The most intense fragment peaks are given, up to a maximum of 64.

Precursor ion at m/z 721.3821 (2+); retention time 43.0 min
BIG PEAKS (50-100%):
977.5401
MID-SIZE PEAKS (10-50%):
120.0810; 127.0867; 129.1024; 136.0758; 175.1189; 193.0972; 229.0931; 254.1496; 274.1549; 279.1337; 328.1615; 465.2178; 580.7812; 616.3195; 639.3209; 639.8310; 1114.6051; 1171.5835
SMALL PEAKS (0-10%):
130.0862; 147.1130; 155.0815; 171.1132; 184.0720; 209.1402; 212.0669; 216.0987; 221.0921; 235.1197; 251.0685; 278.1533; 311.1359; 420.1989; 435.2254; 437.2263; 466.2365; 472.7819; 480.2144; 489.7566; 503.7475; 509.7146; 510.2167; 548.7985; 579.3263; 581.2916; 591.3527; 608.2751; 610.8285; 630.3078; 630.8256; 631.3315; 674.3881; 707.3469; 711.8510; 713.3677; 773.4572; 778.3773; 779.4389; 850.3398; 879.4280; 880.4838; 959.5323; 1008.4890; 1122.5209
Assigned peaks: [(175.1189, "y1"), (466.2365, "y4"), (579.3263, "y5"), (779.4389, "y7"), (880.4838, "y8"), (977.5401, "y9"), (1114.6051, "y10"), (229.0931, "b2"), (328.1615, "b3"), (465.2178, "b4"), (959.5323, "y9-H2O"), (548.7985, "y10-H2O 2+"), (212.0669, "b2-NH3"), (311.1359, "b3-NH3"), (437.2263, "a4"), (193.0972, "internal-GY-CO"), (221.0921, "internal-GY"), (235.1197, "internal-HP"), (136.0758, "imm. Y")]
ID: NNVHPTSIIAGYR - firm
Formula: C63H100N20O19
Theoretical neutral mass: 1440.7474 Da
Precursor mass error: +1.6 ppm
Matched intensity: 47%
Backbone bonds with an ion: 8 of 12
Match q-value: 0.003
Source protein: T-complex protein 1 subunit alpha (PTSG_11083, F2US33)
Position in protein: 113-125
Organism: Salpingoeca rosetta
Order not fixed by the main ion series: S7-I8, A10-Y12

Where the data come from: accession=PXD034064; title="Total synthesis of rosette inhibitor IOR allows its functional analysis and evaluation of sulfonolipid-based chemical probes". Protease: trypsin.